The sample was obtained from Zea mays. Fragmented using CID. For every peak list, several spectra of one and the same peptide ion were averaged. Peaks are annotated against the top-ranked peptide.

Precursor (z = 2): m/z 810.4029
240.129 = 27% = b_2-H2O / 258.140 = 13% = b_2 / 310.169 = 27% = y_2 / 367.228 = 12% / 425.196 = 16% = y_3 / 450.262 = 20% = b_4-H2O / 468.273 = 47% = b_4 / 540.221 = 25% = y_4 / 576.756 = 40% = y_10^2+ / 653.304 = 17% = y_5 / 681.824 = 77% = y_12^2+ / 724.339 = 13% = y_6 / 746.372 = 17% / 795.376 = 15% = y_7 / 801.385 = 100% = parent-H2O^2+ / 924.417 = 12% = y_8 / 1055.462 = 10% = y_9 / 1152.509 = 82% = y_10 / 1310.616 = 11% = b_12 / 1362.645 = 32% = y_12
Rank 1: EKPLPMEAALN(deam)DYK
P(correct): 0.99
Matched intensity: 95% | Cleavages seen: 10 of 13 | Protein's organism: Zea mays | Residues the ladder does not order: E1-K2, P3-L4, Y13-K14